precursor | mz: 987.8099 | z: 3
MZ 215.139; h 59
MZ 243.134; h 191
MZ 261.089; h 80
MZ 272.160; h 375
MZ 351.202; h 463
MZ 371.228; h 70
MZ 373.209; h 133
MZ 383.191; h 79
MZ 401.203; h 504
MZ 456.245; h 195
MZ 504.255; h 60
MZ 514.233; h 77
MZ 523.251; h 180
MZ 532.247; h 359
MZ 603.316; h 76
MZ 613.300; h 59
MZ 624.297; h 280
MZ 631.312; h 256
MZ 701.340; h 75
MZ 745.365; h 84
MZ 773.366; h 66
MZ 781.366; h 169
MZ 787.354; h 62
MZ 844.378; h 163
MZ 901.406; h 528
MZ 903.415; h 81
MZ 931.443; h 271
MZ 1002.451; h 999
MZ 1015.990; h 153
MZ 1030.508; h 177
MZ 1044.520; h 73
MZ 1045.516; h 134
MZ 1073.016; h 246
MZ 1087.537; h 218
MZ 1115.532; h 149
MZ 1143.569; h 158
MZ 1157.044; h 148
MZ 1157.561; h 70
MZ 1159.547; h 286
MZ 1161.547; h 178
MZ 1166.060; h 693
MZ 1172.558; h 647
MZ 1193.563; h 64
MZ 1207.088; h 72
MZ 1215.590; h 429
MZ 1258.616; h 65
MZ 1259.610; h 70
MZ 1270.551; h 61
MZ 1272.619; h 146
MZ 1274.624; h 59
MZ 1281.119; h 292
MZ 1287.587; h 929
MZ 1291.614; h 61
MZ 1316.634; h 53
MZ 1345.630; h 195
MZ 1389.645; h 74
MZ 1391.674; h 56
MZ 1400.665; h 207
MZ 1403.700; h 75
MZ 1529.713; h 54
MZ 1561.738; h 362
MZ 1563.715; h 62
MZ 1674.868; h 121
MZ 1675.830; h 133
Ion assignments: 351.202 y3+ +GFK, 523.251 y5+ +GD, 624.297 y6+ +T, 787.354 y7+ +Y, 844.378 y8+ +G, 901.406 y9+ +G, 1002.451 y10+ +T, 1115.532 y11+ +I, 1172.558 y12+ +G, 1287.587 y13+ +N[Deamidated], 1400.665 y14+ +I, 1529.713 y15+ +E, 1015.990 y19++, 1073.016 y20++ +N, 1166.060 y21++ +W, 1215.590 y22++ +V, 1281.119 y23++ +M, 1345.630 y24++ +E, 272.160 b3+ +TGL, 401.203 b4+ +E, 532.247 b5+ +M, 631.312 b6+ +V, 931.443 b8+ +WN, 1087.537 b9+ +R, 1561.738 b13+, 781.366 b13++, 1270.551 y13-NH3+, 1157.044 y21-H2O++, 1207.088 y22-NH3++, 383.191 b4-H2O+, 514.233 b5-H2O+, 613.300 b6-H2O+, 373.209 a4+, 603.316 a6+, 215.139 IT internal, 243.134 LE internal, 261.089 EM internal
Likeliest peptide: TGLEMVWNRPTFEIN[Deamidated]GITGGYTGDGFK
Match confidence: 99%
Modified residues: deamidation on N15
Theoretical neutral mass: 2960.4015 Da
Share of listed intensity explained: 79%
Protein match: Peptidase M20 (Pden_1823, A1B326)
Residues: 296-322
Species: Paracoccus denitrificans
Observed mass: 2960.408 Da

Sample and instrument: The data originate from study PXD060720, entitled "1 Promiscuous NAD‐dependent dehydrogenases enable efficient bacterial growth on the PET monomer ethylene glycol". The sample is from Paracoccus denitrificans SD1. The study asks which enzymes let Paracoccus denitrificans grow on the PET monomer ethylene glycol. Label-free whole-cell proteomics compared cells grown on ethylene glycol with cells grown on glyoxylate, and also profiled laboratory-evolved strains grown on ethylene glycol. Experimental condition: material: cells. The peptides result from digestion with trypsin. MS2 spectra: HCD, acquired on Orbitrap Exploris 480.